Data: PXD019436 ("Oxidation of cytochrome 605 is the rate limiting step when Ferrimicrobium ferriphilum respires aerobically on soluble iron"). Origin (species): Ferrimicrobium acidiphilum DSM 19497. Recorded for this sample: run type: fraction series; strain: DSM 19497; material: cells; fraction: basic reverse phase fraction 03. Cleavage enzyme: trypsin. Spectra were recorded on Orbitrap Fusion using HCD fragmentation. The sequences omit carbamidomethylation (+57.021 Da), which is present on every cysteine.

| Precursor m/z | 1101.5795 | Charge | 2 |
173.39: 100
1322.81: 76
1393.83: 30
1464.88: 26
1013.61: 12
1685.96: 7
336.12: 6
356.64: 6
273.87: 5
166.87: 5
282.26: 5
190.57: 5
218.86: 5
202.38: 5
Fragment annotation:
m/z 1013.61: y9
m/z 1322.81: y12 +PLV
m/z 1393.83: y13 +A
m/z 1464.88: y14 +A
m/z 336.12: internal DGY
Peptide matches:
1. GMVDDGYAAPLVIAVIEELAR, probability 60%
Observed mass: 2201.144 Da